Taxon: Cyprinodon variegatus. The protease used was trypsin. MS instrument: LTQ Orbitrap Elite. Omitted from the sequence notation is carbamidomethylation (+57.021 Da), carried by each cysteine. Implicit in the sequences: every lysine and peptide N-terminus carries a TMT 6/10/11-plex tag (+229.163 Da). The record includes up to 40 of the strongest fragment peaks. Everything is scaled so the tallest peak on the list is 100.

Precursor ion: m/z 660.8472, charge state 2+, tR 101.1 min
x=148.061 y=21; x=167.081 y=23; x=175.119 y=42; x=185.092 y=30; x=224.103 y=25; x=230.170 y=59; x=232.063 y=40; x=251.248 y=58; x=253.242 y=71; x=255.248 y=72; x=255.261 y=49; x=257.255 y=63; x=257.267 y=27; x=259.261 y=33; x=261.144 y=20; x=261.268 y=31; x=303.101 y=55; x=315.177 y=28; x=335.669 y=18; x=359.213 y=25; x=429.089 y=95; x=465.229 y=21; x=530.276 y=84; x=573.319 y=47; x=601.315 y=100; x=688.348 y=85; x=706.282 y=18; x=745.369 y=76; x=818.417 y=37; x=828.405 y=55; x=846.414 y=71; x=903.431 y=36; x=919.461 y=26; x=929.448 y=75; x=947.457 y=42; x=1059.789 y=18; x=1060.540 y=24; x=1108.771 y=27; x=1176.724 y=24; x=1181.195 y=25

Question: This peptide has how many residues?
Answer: Peptide length = 11 residues.

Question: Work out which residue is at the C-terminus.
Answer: E, that is, glutamate.

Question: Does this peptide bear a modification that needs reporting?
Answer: No.

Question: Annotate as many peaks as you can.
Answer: [(148.061, "y1"), (230.170, "intact tag"), (261.144, "y2"), (359.213, "b1"), (530.276, "b3"), (573.319, "a4"), (601.315, "b4"), (688.348, "b5"), (745.369, "b6"), (818.417, "a7"), (828.405, "b7-18"), (846.414, "b7"), (919.461, "a8"), (929.448, "b8-18"), (947.457, "b8"), (1060.540, "b9")]

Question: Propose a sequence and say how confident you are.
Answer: EGNASGTTLLE
Estimated confidence: 0.99

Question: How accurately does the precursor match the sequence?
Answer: Error in ppm: +2.0 (calculated m/z 660.8459).

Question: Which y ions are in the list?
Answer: y1 and y2.